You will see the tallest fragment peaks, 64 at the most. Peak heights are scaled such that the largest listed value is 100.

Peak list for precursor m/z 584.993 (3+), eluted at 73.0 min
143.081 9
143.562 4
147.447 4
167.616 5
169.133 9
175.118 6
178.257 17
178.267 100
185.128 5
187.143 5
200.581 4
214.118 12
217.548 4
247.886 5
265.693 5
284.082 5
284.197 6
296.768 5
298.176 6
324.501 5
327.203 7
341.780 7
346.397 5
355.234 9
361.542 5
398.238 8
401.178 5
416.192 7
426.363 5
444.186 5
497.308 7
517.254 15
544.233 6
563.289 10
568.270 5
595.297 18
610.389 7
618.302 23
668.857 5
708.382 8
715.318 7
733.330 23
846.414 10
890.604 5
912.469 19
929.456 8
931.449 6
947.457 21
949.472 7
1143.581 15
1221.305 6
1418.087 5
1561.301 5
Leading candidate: AAAIAVLPVTLDTPMNR [confident, 99%]
Formula: C77H133N21O23S
Calculated monoisotopic mass: 1751.9604 Da
Share of listed intensity explained: 40%
Bond coverage: 12 of 16
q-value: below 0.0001
Neutral mass: 1751.957 Da
Order not shown by the fragments: P8-V9, P14-N16
Fragment ions:
mz,ion
175.118,y1+
517.254,y4+
618.302,y5+
733.330,y6+
846.414,y7+
947.457,y8+
1143.581,y10+
143.081,b2+
214.118,b3+
327.203,b4+
398.238,b5+
497.308,b6+
610.389,b7+
715.318,y6-H2O+
929.456,y8-H2O+
563.289,y10-H2O++
284.197,internal-IAV
298.176,internal-PVT
355.234,internal-AIAV

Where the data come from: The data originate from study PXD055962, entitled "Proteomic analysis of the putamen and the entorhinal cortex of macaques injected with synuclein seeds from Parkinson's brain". Conditions of this sample: organism: Papio (baboon). The enzyme used for digestion was trypsin. For these measurements the instrument was Orbitrap Fusion Lumos and fragmentation was done by HCD.